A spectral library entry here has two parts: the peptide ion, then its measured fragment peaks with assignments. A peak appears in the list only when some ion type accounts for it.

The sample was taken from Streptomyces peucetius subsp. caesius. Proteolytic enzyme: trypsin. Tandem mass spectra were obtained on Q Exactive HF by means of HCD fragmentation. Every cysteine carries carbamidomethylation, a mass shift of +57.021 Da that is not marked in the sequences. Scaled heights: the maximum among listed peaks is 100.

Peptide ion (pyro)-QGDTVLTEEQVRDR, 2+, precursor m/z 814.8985
112.087 9 imm. R-NH3
157.109 5 y1-H2O
158.092 4 y1-NH3
173.128 6 TV-CO internal
175.119 100 y1
201.123 4 TV internal
228.135 7 QV internal
272.134 5 y2-H2O
284.090 5 b3
290.148 10 y2
357.141 10 a4
367.125 36 b4-H2O
385.136 49 b4
429.222 5 y3-NH3
456.211 19 a5
466.192 36 b5-H2O
484.204 27 b5
516.756 13 y8^2
528.294 5 y4-NH3
573.298 21 y9^2
597.289 6 b6
622.835 6 y10^2
655.363 4 y5-H2O
656.345 11 y5-NH3
673.358 100 y11^2
698.341 4 b7
785.391 12 y6-NH3
802.428 5 y6
805.891 26 precursor-H2O^2
913.450 5 y7-H2O
914.431 16 y7-NH3
956.433 6 b9
1015.479 37 y8-NH3
1032.516 11 y8
1128.575 35 y9-NH3
1145.593 6 y9
1227.639 7 y10-NH3
1339.653 5 b12
1454.671 46 b13
Match probability: 0.99

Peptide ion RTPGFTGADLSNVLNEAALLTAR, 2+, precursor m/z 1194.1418
175.119 25 y1
229.130 3 y2-NH3
241.129 6 b2-NH3
246.154 4 y2
258.157 11 b2
330.176 7 y3-NH3
347.202 3 y3
412.228 3 b4
443.260 2 y4-NH3
460.284 4 y4
573.377 4 y5
715.451 21 y7
772.399 3 b15^2
788.404 4 b8
872.434 4 b17^2
885.426 2 b9-H2O
886.400 8 b9-NH3
903.432 82 b9
958.527 4 y9
1016.504 4 b10
1071.601 6 y10
1116.078 3 y22^2
1170.661 4 y11
1185.148 36 precursor-H2O^2
1185.630 100 precursor-NH3^2
1217.596 5 b12
1371.748 6 y13
1429.718 6 b14
1484.842 81 y14
1543.782 4 b15
1582.840 3 y15-NH3
1599.879 4 y15
1672.811 12 b16
1727.896 5 y17
1814.873 6 b18
1828.988 4 y18
2130.127 16 y21
2213.130 9 b22
2231.165 6 y22
Match probability: 0.99

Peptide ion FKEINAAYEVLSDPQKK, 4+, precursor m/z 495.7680
147.113 14 y1
242.151 13 y4-NH3^2
275.209 22 y2
276.172 11 b2
351.695 12 y6^2
354.212 23 PQK internal
364.150 11 AYE internal
392.179 19 YEV internal
405.214 12 b3
408.234 12 y7^2
457.770 12 y8^2
488.258 30 y13^3
500.320 100 y4
513.284 12 y9-H2O^2
518.295 11 b4
522.289 10 y9^2
603.823 8 y10^2
615.343 9 y5
685.365 8 b6-H2O
702.381 46 y6
774.416 9 b7
815.463 46 y7
914.538 27 y8
Match probability: 0.99

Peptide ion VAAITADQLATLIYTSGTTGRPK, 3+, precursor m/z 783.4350
171.113 100 b2
173.092 10 TA internal
185.129 9 AI internal
187.071 4 AD internal
187.145 4 IT-CO internal
197.129 21 IT-H2O internal
214.155 3 a3
215.139 10 IT internal
226.156 4 y2-H2O
242.150 89 b3
244.093 15 DQ internal
244.167 9 y2
256.167 3 AAI internal
268.166 17 AIT-H2O internal
286.176 10 AIT internal
288.119 9 TAD internal
313.187 4 QLA internal
315.130 8 ADQ internal
327.239 16 a4
355.234 4 b4
399.262 3 LATL internal
400.265 3 y3
414.237 3 QLAT internal
416.177 8 TADQ internal
428.215 7 ADQL internal
438.270 4 b5-H2O
457.286 7 y4
558.334 6 y5
624.335 7 b7-H2O
642.349 5 b7
659.383 5 y6
698.391 4 y7-H2O
716.406 16 y7
733.403 8 y14^2
770.410 5 b8
785.419 4 y8-H2O
789.949 4 y15^2
803.437 20 y8
853.970 4 y16^2
904.485 32 y9
911.487 4 y17^2
911.995 5 y17^2 iso1
947.006 5 y18^2
997.532 15 y19^2
1049.533 3 y10-H2O
1067.549 65 y10
1163.602 4 y11-NH3
1180.633 46 y11
1293.717 22 y12
1394.765 31 y13
1465.803 30 y14
1578.898 9 y15
Match probability: 0.99